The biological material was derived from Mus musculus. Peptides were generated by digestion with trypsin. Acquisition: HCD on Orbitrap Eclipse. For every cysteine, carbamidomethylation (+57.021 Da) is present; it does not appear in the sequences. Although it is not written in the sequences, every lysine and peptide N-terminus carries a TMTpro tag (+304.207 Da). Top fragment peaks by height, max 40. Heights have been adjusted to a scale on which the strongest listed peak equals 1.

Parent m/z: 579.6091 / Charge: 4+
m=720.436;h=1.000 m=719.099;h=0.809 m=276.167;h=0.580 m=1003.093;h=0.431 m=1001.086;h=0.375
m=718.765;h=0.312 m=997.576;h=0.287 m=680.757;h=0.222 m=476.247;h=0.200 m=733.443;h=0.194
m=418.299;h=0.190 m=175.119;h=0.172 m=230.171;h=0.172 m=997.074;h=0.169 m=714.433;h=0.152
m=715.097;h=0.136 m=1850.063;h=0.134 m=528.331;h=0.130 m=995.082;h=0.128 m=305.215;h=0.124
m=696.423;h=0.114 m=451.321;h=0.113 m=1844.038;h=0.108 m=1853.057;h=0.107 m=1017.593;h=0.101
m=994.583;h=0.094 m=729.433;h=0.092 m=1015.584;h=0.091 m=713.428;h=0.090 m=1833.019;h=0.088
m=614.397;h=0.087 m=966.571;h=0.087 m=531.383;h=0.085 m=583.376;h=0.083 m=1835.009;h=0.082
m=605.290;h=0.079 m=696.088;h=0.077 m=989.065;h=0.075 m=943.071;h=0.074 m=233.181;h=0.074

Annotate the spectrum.
y1: 175.12
y2: 276.17
y4: 476.25
y5: 605.29
y8³⁺: 528.33
b1: 418.30
b2: 531.38
b4: 733.44
b5²⁺: 583.38
b10³⁺: 680.76
b11³⁺: 714.43
intact tag: 305.22

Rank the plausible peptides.
LLSDKLKEAETR
Certainty: 99%

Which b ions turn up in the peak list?
b1, b2, b4, b5, b10 and b11.